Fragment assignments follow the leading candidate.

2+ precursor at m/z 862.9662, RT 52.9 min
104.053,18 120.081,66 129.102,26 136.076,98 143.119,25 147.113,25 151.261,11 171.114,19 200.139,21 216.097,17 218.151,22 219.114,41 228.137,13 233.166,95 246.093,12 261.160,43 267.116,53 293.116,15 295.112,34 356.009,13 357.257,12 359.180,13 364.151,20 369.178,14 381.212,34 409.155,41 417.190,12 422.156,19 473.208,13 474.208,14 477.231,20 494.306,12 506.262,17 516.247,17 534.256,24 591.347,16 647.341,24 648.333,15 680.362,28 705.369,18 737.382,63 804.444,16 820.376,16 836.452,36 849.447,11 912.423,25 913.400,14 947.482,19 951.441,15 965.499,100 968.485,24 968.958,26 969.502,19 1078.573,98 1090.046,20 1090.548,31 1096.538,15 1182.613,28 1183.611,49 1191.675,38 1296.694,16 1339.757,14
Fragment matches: 147.113 = y1 +K; 218.151 = y2 +A; 381.212 = y3 +Y; 494.306 = y4 +I; 680.362 = y6 +GE; 737.382 = y7 +G; 836.452 = y8 +V; 965.499 = y9 +E; 1078.573 = y10 +I; 1191.675 = y11 +L; 171.114 = b2 +GI; 534.256 = b5 +TDF; 647.341 = b6 +L; 129.102 = y1-H2O; 200.139 = y2-H2O; 947.482 = y9-H2O; 369.178 = b4-H2O; 516.247 = b5-H2O; 143.119 = a2; 506.262 = a5; 233.166 = internal FL-CO; 261.160 = internal FL; 364.151 = internal TDF; 120.081 = F immonium; 136.076 = Y immonium
Match: GITDFLIEVGGEIYAK [highly likely]
Modifications: none | Chemical formula: C80H125N17O25 | Theoretical neutral mass: 1723.9033 Da | Matched intensity: 57% | Taxon: Cellulophaga lytica | Precursor neutral mass: 1723.918 Da

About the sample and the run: Species listed for the study: Cellulophaga lytica and Pseudosulfitobacter pseudonitzschiae. Digestion of the proteins employed trypsin. Run on Orbitrap Exploris 480, fragmented with HCD.